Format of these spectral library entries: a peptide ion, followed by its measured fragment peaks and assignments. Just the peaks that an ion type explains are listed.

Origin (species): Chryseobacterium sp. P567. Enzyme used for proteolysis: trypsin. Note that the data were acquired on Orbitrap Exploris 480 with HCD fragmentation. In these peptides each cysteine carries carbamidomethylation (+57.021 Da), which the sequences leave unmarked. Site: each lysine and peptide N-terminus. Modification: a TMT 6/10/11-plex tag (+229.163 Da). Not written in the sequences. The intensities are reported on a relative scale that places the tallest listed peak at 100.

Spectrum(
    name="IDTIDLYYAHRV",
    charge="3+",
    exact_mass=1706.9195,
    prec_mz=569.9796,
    mz=np.array([110.071,112.086,136.075,201.123,229.118,230.170,315.259,323.177,343.254,394.218,404.708,411.246,458.280,461.250,465.256,482.283,531.333,541.317,559.328,628.319,644.416,645.345,672.412,787.438,791.384,808.408,872.524,900.522,921.491,1035.589,1036.518,1063.583]),
    intensity=np.array([18.63,2.79,84.28,4.54,5.44,17.76,3.51,5.78,8.76,3.53,7.40,5.37,31.84,8.23,2.88,16.13,6.65,7.32,56.64,4.79,2.49,33.69,13.54,100.00,4.55,26.90,2.48,24.82,9.10,2.47,11.86,6.38]),
    label=["imm H","imm R-NH3","imm Y","int ID-CO","int ID","tag ion","a1","y5 2+","b1","y3-NH3","y6 2+","y3","b2","y7 2+","y4-NH3","y4","a3","b3-H2O","b3","y5-NH3","a4","y5","b4","b5","y6-NH3","y6","a6","b6","y7","a7","y8","b7"]
)
Est. probability: 99%

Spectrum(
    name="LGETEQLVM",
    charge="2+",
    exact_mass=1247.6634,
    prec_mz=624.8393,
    mz=np.array([150.058,230.170,249.126,343.255,529.319,612.356,630.365,731.413,741.398,759.408,859.470,887.466,972.554,1000.551]),
    intensity=np.array([14.25,52.59,10.28,7.31,20.50,14.41,30.97,5.43,5.42,53.16,18.50,100.00,8.34,20.61]),
    label=["y1","tag ion","y2","b1","b3","b4-H2O","b4","a5","b5-H2O","b5","a6","b6","a7","b7"]
)
Est. probability: 99%

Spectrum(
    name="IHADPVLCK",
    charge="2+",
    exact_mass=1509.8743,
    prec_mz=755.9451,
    mz=np.array([110.071,181.108,209.103,230.170,315.259,324.130,343.254,376.276,452.318,480.313,523.356,536.306,551.350,584.820,649.390,666.377,746.939,748.458,763.428,834.501,845.510,862.498,942.525,947.583,960.537,975.581,1031.574,1135.612,1168.633]),
    intensity=np.array([7.16,1.90,6.26,52.10,22.32,9.08,34.77,11.88,5.83,23.83,2.74,19.25,12.01,11.90,18.78,71.53,3.33,4.17,1.83,2.44,100.00,5.18,1.05,1.47,18.88,5.98,16.19,1.52,22.53]),
    label=["imm H","int HA-CO","int HA","tag ion","a1","int HAD","b1","y1","a2","b2","a3","y2","b3","y8 2+","y3","b4","precursor-H2O 2+","y4","b5","a6","y5","b6","y6-H2O","a7","y6","b7","y7","b8","y8"]
)
Est. probability: 99%

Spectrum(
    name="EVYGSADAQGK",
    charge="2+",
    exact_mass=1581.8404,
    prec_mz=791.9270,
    mz=np.array([136.076,230.170,331.218,359.213,376.275,430.286,433.297,458.281,544.329,561.356,593.350,621.344,632.392,678.366,730.393,737.403,747.421,765.398,782.921,818.456,836.434,887.481,905.488,933.452,944.497,951.461,962.509,1022.499,1107.563,1108.549,1122.563,1125.573,1150.558,1207.578,1224.641]),
    intensity=np.array([2.47,83.90,29.04,100.00,22.40,26.85,45.85,72.09,6.74,24.35,10.47,39.95,92.88,21.03,2.90,6.19,22.16,20.76,23.29,15.43,13.10,2.34,16.93,3.14,2.38,85.30,52.66,19.26,2.53,2.64,5.39,60.87,20.84,9.79,37.20]),
    label=["imm Y","tag ion","a1","b1","y1","a2","y2","b2","y3-NH3","y3","a3","b3","y4","b4","y5-NH3","a5","y5","b5","precursor-H2O 2+","y6","b6","y7-H2O","y7","b7-H2O","y8-H2O","b7","y8","b8","y9-H2O","y9-NH3","a9","y9","b9","b10","y10"]
)
Est. probability: 99%